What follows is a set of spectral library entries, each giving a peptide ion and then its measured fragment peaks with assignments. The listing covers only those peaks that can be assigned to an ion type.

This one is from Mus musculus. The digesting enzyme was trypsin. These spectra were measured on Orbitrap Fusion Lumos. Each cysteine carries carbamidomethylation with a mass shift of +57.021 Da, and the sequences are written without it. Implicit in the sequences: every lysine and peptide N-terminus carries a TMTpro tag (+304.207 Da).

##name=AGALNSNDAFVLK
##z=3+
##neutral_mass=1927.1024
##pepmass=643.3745
Peak m/z | intensity | label
----- | ----- | -----
504.310 | 100 | b3
617.394 | 99 | b4
564.404 | 96 | y2
451.320 | 90 | y1
731.436 | 55 | b5
1047.538 | 47 | b8
663.472 | 35 | y3
120.081 | 30 | imm. F
1030.513 | 27 | b8-17
818.468 | 24 | b6
1118.574 | 18 | b9
810.540 | 16 | y4
433.273 | 15 | b2
305.214 | 14 | tag ion
317.109 | 14 | int(SND)
376.252 | 14 | b1
800.458 | 13 | b6-18
476.315 | 11 | a3
431.152 | 10 | int(NSND)
202.082 | 9 | int(NS)
589.399 | 8 | a4
1101.549 | 7 | b9-17
228.134 | 6 | int(LN)
713.423 | 5 | b5-18
230.077 | 5 | int(ND)
299.098 | 4 | int(SND-18)
932.511 | 4 | b7
301.114 | 4 | int(NDA)
Estimated confidence: 99%

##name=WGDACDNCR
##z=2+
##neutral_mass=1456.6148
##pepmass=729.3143
Peak m/z | intensity | label
----- | ----- | -----
795.285 | 100 | y6
449.192 | 96 | y3
663.341 | 33 | b3
175.118 | 33 | y1
305.214 | 31 | tag ion
432.165 | 20 | y3-17
967.333 | 16 | y8
318.122 | 13 | y2-17
491.293 | 13 | b1
335.149 | 12 | y2
158.092 | 11 | y1-17
1009.433 | 11 | b6
463.298 | 8 | a1
547.193 | 7 | y4-17
564.220 | 7 | y4
159.091 | 7 | imm. W
778.259 | 6 | y6-17
910.311 | 6 | y7
894.408 | 5 | b5
724.250 | 5 | y5
347.101 | 5 | int(DAC)
Estimated confidence: 99%

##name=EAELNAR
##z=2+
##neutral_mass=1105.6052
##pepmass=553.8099
Peak m/z | intensity | label
----- | ----- | -----
175.119 | 100 | y1
833.471 | 78 | a5
634.336 | 44 | b3
673.362 | 38 | y6
473.282 | 37 | y4
158.092 | 29 | y1-17
434.256 | 27 | b1
343.173 | 23 | y3-17
305.214 | 21 | tag ion
505.293 | 17 | b2
747.419 | 13 | b4
112.087 | 12 | imm. R-17
229.129 | 12 | y2-17
246.156 | 11 | y2
861.463 | 9 | b5
606.339 | 8 | a3
360.198 | 8 | y3
Estimated confidence: 99%

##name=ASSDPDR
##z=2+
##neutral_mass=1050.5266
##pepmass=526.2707
Peak m/z | intensity | label
----- | ----- | -----
387.198 | 100 | y3
175.119 | 44 | y1
665.341 | 41 | b4
1051.534 | 21 | precursor
370.172 | 10 | y3-17
376.251 | 6 | b1
463.283 | 5 | b2
158.092 | 4 | y1-17
305.214 | 4 | tag ion
213.087 | 4 | int(DP)
273.119 | 4 | y2-17
550.315 | 3 | b3
369.188 | 2 | y3-18
112.087 | 2 | imm. R-17
348.256 | 2 | a1
290.146 | 2 | y2
647.331 | 1 | b4-18
Estimated confidence: 99%

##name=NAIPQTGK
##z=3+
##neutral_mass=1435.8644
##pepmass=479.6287
Peak m/z | intensity | label
----- | ----- | -----
490.294 | 100 | b2
419.257 | 57 | b1
609.388 | 35 | y3
451.319 | 31 | y1
603.377 | 30 | b3
508.340 | 30 | y2
462.299 | 28 | a2
226.118 | 18 | int(PQ)
305.214 | 18 | tag ion
575.382 | 16 | a3
720.419 | 9 | y4-17
719.435 | 8 | y4-18
198.123 | 8 | int(PQ-28)
834.498 | 6 | y5
737.446 | 5 | y4
391.262 | 4 | a1
327.166 | 3 | int(PQT)
817.472 | 3 | y5-17
408.748 | 3 | y5-18^2
226.163 | 2 | y1^2
254.674 | 2 | y2^2
Estimated confidence: 99%